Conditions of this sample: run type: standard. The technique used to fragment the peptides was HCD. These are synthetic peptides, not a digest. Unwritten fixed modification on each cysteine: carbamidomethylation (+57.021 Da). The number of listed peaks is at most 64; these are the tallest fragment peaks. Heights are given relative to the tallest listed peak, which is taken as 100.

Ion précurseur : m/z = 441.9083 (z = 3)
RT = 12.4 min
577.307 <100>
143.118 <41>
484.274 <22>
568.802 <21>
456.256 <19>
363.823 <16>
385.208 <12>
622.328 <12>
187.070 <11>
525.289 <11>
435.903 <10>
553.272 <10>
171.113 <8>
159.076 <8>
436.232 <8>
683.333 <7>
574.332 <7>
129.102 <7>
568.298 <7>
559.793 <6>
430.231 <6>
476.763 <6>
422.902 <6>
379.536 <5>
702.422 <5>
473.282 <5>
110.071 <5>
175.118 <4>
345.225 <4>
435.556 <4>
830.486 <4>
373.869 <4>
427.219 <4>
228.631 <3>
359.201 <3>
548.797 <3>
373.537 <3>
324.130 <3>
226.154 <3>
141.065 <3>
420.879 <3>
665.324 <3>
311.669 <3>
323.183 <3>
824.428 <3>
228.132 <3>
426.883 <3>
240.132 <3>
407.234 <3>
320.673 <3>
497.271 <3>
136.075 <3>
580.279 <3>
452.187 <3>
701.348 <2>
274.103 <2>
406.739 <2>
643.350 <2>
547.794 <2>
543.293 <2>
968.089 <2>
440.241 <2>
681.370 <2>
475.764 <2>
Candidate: GIGEHQKTQGLR (99%)
PTMs: none
Monoisotopic mass: 1322.7055 Da
Error: -1.8 ppm
Explained intensity: 63%
Measured neutral mass: 1322.703 Da
Order not fixed by the main ion series: G10-L11
Labelled peaks: {"Imm-H": 110.071, "a2+": 143.118, "int. GE-CO": 159.076, "b2+": 171.113, "y1+": 175.118, "int. GE": 187.070, "b3+": 228.132, "y4-NH3++": 228.631, "int. GEH": 324.130, "y3+": 345.225, "y10+++": 385.208, "y7-H2O++": 406.739, "y7-NH3++": 407.234, "y11+++": 422.902, "p-H2O+++": 435.903, "p-NH3+++": 436.232, "int. GEHQ": 452.187, "y4-NH3+": 456.256, "y4+": 473.282, "y8-NH3++": 475.764, "y8++": 484.274, "y9++": 548.797, "y10-H2O++": 568.298, "y5+": 574.332, "y10++": 577.307, "y6+": 702.422, "y7+": 830.486}